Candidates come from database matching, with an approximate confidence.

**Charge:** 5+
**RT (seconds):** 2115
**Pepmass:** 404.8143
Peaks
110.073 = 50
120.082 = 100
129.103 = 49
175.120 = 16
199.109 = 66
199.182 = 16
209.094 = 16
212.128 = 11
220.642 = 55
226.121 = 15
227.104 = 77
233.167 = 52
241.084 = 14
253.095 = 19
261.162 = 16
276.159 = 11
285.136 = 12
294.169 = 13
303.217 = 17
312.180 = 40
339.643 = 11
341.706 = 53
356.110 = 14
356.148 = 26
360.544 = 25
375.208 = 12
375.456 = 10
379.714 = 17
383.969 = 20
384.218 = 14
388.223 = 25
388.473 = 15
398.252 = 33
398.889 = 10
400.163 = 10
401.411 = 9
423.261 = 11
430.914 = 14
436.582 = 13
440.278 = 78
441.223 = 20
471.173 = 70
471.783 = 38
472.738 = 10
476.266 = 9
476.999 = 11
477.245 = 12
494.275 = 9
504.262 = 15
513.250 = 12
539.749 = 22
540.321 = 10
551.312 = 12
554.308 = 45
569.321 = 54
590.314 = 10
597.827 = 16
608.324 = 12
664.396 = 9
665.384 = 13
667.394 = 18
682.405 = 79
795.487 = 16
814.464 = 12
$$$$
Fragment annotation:
mz,ion
110.073,imm(H)
120.082,imm(F)
129.103,y1-H2O
199.109,a2
209.094,b2-H2O
212.128,y3-NH3++
220.642,y3++
227.104,b2
233.167,internal FI-CO
253.095,internal DH
261.162,internal FI
276.159,y4-H2O++
285.136,internal HF
294.169,internal HR
303.217,y2
341.706,y5++
356.148,b3
360.544,y8+++
398.252,y6++
398.889,y9+++
400.163,internal DHF
401.411,p-NH3^5
436.582,y10+++
440.278,y3
471.173,b4
471.783,y7++
494.275,internal KIDH
513.250,internal IDHF
539.749,b9++
551.312,y4-H2O
569.321,y4
597.827,y9++
664.396,y5-H2O
665.384,y5-NH3
682.405,y5
795.487,y6
What it could be:
* PEEDNKIDHFILEHRK: 0.99
Chemical formula: C89H138N26O28
Protein: FSD1-like protein (FSD1L, Q9BXM9)
Taxon: Homo sapiens
Neutral mass: 2019.035 Da
Stretches of unproven order: P1-E2, N5-K6, R15-K16

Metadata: The origin of the sample is Homo sapiens. Frag. method: HCD.